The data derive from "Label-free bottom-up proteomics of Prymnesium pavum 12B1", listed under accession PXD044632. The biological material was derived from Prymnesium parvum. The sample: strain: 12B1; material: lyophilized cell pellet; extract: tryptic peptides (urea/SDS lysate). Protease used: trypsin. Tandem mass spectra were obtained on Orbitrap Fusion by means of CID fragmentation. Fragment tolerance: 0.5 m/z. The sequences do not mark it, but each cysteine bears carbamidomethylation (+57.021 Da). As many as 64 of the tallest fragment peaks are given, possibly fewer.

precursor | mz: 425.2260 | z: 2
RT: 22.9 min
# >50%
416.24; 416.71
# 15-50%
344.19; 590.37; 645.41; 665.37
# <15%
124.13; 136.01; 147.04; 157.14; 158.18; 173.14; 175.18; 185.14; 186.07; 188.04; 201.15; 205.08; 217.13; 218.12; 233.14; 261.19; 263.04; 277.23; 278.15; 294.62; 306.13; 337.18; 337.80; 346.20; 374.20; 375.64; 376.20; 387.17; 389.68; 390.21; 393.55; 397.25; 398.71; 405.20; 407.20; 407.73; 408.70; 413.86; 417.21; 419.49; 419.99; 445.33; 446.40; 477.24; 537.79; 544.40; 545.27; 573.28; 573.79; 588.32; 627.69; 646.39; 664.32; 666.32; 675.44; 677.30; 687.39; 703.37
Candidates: {"GM(ox)TVVQAK": "90%", "GM(ox)TVQGLK": "5%"}
Different peptides fit this precursor.
Formula: C35H64N10O12S
Calculated monoisotopic mass: 848.4426 Da
Share of listed intensity explained: 35%
Backbone bonds with an ion: 6 of 7
Neutral mass: 848.437 Da
Annotation (best match):
mz,ion
147.04,y1
201.15,y2-NH3
205.08,b2
218.12,y2
306.13,b3
346.20,y3
387.17,b4-H2O
405.20,b4
416.24,precursor-H2O 2+
445.33,y4
544.40,y5
645.41,y6
646.39,y6 iso1
703.37,b7